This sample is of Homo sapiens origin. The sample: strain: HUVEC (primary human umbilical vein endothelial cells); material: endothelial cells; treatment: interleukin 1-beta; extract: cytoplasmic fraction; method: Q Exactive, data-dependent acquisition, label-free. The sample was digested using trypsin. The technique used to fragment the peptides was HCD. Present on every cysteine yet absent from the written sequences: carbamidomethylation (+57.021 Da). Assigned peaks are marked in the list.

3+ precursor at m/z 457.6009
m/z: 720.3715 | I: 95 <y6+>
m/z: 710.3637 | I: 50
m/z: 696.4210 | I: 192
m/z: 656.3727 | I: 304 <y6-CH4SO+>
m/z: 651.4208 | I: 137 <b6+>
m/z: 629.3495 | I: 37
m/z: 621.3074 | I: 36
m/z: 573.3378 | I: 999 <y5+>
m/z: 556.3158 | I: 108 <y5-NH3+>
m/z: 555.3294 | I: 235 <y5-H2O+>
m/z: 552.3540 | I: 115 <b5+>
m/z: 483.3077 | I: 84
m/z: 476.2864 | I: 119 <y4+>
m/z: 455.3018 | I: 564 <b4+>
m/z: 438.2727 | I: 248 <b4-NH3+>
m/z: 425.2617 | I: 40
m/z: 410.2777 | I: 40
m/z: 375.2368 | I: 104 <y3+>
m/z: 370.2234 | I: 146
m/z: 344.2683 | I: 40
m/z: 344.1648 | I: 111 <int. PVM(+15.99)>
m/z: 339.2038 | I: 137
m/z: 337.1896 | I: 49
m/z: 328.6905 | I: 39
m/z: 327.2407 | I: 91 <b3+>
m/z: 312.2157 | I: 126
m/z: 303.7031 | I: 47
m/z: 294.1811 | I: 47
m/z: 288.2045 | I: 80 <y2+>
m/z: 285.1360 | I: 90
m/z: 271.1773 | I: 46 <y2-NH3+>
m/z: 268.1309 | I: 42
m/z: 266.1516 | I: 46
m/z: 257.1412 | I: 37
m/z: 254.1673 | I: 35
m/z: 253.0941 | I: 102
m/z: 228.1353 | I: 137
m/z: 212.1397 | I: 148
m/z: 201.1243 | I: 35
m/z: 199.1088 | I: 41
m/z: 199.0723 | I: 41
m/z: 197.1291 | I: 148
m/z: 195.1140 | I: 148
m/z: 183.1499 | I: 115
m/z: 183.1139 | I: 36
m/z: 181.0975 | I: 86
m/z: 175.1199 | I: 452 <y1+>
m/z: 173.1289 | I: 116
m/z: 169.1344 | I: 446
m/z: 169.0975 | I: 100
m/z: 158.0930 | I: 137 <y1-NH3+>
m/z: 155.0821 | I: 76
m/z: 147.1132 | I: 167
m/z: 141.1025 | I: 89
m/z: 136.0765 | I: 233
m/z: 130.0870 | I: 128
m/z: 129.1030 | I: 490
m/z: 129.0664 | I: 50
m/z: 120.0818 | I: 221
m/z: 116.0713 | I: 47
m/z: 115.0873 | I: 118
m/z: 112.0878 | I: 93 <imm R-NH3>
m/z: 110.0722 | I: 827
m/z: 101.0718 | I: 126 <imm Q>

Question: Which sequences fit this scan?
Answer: KVVQPVM(+15.99)PTSLR
Probability correct: 99%
Other possibilities: none

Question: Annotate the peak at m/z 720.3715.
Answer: Ion y6+ is the peak at m/z 720.3715: the last 6 residues (MPTSLR), charge 1+.

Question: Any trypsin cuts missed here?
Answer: 1: after K1.

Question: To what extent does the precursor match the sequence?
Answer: The deviation from the calculated m/z of 457.5990 is +4.2 ppm.